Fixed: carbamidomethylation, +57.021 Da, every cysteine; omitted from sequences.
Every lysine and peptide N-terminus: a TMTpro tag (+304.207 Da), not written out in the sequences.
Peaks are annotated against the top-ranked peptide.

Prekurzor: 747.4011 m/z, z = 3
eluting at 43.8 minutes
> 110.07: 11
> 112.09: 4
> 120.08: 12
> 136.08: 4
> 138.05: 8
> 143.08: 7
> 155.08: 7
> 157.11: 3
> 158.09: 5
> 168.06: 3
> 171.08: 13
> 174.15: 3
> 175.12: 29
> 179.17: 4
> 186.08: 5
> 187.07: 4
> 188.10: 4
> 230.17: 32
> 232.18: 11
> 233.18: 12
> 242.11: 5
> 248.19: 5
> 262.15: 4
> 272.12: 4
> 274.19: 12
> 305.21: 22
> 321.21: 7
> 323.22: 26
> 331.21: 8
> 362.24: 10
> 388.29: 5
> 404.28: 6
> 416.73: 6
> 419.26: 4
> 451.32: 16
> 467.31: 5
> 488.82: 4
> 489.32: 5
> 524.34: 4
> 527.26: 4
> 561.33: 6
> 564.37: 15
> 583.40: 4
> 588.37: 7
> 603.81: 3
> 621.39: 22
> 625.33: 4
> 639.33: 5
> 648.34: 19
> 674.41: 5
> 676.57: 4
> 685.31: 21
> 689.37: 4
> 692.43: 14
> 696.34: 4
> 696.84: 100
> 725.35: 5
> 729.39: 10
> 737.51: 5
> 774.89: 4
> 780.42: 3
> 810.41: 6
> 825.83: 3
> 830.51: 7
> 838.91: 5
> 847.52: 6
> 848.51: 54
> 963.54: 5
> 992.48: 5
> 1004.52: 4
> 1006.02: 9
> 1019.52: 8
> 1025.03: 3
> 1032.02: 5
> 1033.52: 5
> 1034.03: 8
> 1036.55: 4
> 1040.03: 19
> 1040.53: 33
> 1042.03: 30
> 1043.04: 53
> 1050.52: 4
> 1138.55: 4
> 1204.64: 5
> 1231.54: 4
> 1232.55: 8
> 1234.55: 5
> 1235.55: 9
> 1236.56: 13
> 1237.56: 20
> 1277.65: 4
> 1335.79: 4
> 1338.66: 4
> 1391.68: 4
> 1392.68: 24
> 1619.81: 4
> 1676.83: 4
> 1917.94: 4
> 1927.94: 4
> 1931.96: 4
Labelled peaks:
  696.84 b12²⁺
  848.51 y6
  1392.68 b12
  305.21 tag ion
  621.39 y3
  451.32 y1
  564.37 y2
  692.43 y4
  120.08 imm(F)
  362.24 b1
  1019.52 b8-NH3
  810.41 b15²⁺
  416.73 b6²⁺
  242.11 internal P(ox)GA
  838.91 b16²⁺
  725.35 b13²⁺
  1204.64 y10
  639.33 b11²⁺
  674.41 y4-H2O
  963.54 y7
  1277.65 b11
  272.12 internal DGV
  1676.83 b16
  419.26 b2
  1619.81 b15
  1036.55 b8
  774.89 b14²⁺
  112.09 imm(R-NH3)
  603.81 b10²⁺
Candidate: GGP(ox)GSRGFP(ox)GADGVAGP(ox)K 70%; none of these 30%
Neutral mass: 2239.181 Da

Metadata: Sample source (organism): Homo sapiens. Peptides were generated by digestion with trypsin. Instrument = Orbitrap Exploris 480; fragmentation = HCD.